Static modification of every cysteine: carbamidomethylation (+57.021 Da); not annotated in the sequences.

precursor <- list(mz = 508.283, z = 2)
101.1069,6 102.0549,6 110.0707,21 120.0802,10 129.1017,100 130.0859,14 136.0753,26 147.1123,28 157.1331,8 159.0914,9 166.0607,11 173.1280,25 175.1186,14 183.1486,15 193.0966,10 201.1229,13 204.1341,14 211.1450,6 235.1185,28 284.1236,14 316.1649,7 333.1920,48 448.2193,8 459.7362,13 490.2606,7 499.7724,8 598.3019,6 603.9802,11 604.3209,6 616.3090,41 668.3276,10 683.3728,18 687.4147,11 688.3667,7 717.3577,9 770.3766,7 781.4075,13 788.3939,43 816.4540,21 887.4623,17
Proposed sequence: KVATPADWK (confidence 0.99)
Modifications: none; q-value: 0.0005; Observed mass: 1014.551 Da
Peak annotations:
* 101.1069 = a1
* 129.1017 = y1-H2O
* 130.0859 = y1-NH3
* 147.1123 = y1
* 159.0914 = Imm-W
* 211.1450 = b2-NH3
* 284.1236 = int(PAD)
* 316.1649 = y2-NH3
* 333.1920 = y2
* 448.2193 = y3
* 499.7724 = precursor-NH3 2+
* 598.3019 = y5-H2O
* 616.3090 = y5
* 683.3728 = b7
* 717.3577 = y6
* 770.3766 = y7-H2O
* 788.3939 = y7
* 887.4623 = y8

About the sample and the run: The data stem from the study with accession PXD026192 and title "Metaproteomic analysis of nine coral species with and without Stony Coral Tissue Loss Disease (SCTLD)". Sample details: organism: Meandrina meandrites; material: coral nubbin (tissue with skeleton). The digestion used trypsin. Measured on Orbitrap Fusion Lumos.